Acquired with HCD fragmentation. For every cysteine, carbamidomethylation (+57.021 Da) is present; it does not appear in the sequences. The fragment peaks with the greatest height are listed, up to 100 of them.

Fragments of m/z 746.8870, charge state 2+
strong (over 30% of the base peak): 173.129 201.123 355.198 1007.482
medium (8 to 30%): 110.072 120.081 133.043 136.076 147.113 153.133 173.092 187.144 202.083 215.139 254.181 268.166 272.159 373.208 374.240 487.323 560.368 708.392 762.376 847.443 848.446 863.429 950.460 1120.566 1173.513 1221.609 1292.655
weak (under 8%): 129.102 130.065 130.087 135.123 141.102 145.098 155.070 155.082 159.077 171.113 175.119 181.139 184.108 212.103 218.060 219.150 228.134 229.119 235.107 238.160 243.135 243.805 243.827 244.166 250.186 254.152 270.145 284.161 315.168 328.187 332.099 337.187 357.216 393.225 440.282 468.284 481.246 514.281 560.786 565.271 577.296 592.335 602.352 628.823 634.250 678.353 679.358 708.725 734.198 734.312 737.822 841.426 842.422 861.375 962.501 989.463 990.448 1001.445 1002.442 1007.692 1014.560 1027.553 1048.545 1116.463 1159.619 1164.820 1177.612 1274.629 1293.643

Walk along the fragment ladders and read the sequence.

The precursor sits at m/z 746.8870 with charge 2+, so the neutral mass is 1491.759 Da.

y series, read from the C-terminus, starting from water plus a proton (19.018):
y1 147.113: +128.095 = K
y3 374.240: +227.127 = a mass that would fit A + R, or L/I + N, or Q + V
y4 487.323: +113.083 = L/I
y5 602.352: +115.029 = D
y6 762.376: +160.024 = C(+57.02)
y7 863.429: +101.053 = T
y8 950.460: +87.031 = S
y9 1007.482: +57.022 = G
y10 1120.566: +113.084 = L/I
y11 1221.609: +101.043 = T
y12 1292.655: +71.046 = A
Between the last y ion and the whole peptide (MH+): 200.11 = a mass that would fit L/I + S, or T + V

b-ion series, N-terminus onward, starting at 1.007 (a proton):
b2 201.123: +200.116 = a mass that would fit L/I + S, or T + V
b3 272.159: +71.036 = A
b4 373.208: +101.049 = T

So far the sequence reads [200.116]ATLGSTCDL[227.127]K, with masses in place of the unread parts. Any L could be I.

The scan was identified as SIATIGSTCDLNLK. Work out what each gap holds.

200.116 Da is SI, whose residues add up to 200.116.
227.127 Da is NL, whose residues add up to 227.127.
Calculated mass 1491.760 Da; observed 1491.759 Da.

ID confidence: 0.99
Ions assigned: 129.102: y1-H2O; 130.087: y1-NH3; 133.043: imm(C(cam)); 145.098: AT-CO internal; 147.113: y1; 155.082: AT-H2O internal; 171.113: IG internal; 173.092: AT internal; 173.129: a2; 187.144: TI-CO internal; 201.123: b2; 215.139: TI internal; 228.134: LN internal; 229.119: DL internal; 244.166: a3; 254.152: b3-H2O; 272.159: b3; 355.198: b4-H2O; 357.216: y3-NH3; 373.208: b4; 374.240: y3; 468.284: b5-H2O; 487.323: y4; 560.786: y10^2; 602.352: y5; 762.376: y6; 863.429: y7; 950.460: y8; 989.463: y9-H2O; 990.448: y9-NH3; 1007.482: y9; 1120.566: y10; 1221.609: y11; 1274.629: y12-H2O; 1292.655: y12